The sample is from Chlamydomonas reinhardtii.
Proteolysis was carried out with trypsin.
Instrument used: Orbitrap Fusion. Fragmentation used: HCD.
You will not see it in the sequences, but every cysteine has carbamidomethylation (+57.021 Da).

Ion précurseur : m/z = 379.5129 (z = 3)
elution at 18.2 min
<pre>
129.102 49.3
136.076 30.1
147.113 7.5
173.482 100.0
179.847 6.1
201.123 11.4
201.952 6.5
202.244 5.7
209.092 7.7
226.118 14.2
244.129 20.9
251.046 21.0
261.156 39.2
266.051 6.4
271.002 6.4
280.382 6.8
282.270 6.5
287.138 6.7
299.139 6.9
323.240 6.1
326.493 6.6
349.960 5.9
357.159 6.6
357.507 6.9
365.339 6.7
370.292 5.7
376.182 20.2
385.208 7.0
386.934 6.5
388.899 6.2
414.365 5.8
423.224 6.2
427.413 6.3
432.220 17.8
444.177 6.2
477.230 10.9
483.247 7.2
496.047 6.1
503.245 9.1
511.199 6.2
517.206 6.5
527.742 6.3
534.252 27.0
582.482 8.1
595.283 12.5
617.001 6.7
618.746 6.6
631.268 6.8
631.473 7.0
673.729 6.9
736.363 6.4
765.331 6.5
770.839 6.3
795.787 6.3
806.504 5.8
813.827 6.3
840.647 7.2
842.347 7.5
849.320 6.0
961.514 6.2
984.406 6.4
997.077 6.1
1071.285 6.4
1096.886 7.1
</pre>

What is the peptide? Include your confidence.
MKDLDGTDNK, 0.99

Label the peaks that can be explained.
y1-H2O = 129.102, y2 = 261.156, y5 = 534.252, y2-NH3 = 244.129, y3 = 376.182, y4 = 477.230, y9^2 = 503.245, y1 = 147.113, y6-H2O = 631.268, b3-H2O = 357.159